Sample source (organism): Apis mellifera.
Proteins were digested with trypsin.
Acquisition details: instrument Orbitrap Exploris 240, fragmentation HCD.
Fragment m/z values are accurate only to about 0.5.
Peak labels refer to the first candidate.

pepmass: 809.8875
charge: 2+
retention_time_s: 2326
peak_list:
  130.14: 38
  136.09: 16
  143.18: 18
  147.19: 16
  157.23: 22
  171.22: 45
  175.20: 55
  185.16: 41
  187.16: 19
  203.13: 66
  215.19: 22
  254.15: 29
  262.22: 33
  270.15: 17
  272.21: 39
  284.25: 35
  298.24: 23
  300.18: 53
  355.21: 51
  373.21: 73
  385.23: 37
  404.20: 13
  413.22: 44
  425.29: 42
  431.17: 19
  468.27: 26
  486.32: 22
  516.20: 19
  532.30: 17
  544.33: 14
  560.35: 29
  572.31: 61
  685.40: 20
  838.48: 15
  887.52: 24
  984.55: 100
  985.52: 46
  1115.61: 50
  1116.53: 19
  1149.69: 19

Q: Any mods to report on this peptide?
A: No modification to report.

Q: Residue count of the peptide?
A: 14 amino acid residues.

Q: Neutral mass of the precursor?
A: 1617.760 Da, calculated as (m/z − 1.00728) × 2.

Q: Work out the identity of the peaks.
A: 147.19 is y1 +K | 425.29 is y3 +YD | 572.31 is y4 +F | 685.40 is y5 +I | 887.52 is y7 +SD | 984.55 is y8 +P | 1115.61 is y9 +M | 203.13 is b2 +TT | 130.14 is y1-NH3 | 185.16 is b2-H2O | 272.21 is b3-H2O | 373.21 is b4-H2O | 486.32 is b5-H2O | 175.20 is a2 | 262.22 is y2 or a3 | 136.09 is immonium Y | 985.52 is y8 iso1 | 1116.53 is y9 iso1

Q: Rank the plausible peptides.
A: TTSTIMPSDIFYDK
P(correct): 99%
Also possible: n/a